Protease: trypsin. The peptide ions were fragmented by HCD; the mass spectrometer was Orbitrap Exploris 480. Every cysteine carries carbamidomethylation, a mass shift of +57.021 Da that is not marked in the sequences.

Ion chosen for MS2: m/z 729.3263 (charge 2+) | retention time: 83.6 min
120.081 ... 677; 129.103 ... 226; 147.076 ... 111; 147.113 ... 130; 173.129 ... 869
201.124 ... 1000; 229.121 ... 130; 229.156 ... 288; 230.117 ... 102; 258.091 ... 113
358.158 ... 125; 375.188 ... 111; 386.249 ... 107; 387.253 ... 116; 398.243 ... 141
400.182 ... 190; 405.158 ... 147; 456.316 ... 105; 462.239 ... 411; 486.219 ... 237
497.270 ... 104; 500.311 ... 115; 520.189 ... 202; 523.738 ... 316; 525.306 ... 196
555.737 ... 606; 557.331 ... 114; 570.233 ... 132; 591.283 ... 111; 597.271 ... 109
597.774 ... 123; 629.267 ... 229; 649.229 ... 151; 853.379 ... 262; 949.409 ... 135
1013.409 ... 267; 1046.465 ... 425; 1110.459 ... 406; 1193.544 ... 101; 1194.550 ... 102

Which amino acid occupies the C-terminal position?
Lysine, K.

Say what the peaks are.
120.081 Imm-F
129.103 y1-H2O
147.113 y1
173.129 a2
201.124 b2
258.091 int PC
398.243 y4-CH4SO
405.158 int FPC
462.239 y4
520.189 int PCFD
523.738 y9-CH4SO^2+
555.737 y9^2+
591.283 y5
597.271 y10-CH4SO^2+
597.774 y10-CH4SO^2+ M+1
629.267 y10^2+
649.229 int PCFDE
853.379 y7
949.409 y8-CH4SO
1013.409 y8
1046.465 y9-CH4SO
1110.459 y9

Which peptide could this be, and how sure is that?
{"TVFPCFDEPAM[Oxidation]K": "very high, 99%"}

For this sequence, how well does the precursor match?
Theoretical m/z 729.3256; mass error +0.9 ppm.

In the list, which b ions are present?
b2.